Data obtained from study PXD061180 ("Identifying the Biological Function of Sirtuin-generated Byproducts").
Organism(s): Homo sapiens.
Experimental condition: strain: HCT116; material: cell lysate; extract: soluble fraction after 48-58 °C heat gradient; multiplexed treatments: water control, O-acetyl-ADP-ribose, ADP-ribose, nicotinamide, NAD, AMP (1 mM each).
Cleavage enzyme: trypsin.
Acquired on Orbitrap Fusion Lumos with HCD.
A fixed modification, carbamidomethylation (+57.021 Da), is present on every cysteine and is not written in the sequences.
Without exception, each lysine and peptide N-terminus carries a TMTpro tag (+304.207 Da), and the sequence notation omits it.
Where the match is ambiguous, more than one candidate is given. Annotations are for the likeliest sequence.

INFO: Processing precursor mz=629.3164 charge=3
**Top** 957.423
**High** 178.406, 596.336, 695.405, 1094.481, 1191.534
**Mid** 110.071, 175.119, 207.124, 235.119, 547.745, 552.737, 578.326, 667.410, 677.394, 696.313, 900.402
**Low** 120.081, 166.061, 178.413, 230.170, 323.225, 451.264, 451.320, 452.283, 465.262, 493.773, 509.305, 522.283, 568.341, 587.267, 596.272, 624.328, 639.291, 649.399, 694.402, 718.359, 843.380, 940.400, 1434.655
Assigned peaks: y1 +R 175.119, y5 639.291, y6 +G 696.313, y7 +F 843.380, y8 +G 900.402, y9 +G 957.423, y10 +H 1094.481, y10(2+) 547.745, y11 +P 1191.534, y11(2+) 596.272, y14 +GSV 1434.655, b1 +F 452.283, b2 +G 509.305, b3 +S 596.336, b4 +V 695.405, b6(2+) +PH 465.262, b7(2+) +G 493.773, b8(2+) +G 522.283, b10(2+) +FG 624.328, b12(2+) +MG 718.359, y9-NH3 940.400, y11-H2O(2+) 587.267, b3-H2O 578.326, b4-H2O 677.394, a3 568.341, a4 667.410, int. PH-CO 207.124, int. PH 235.119, immonium H 110.071, immonium F 120.081
Peptide matches:
1. FGSVPHGGFGMGFER (near certain, 99%)
Formula: C80[13C]7H125N21[15N]2O22S
Calculated mass: 1884.9266 Da
Precursor error: +0.4 ppm
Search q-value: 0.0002
Source protein: Asparaginyl-tRNA synthetase (NARS2, Q96I59)
Protein positions: 437-451
Taxon: Homo sapiens
Order not shown by the fragments: M11-G12, F13-E14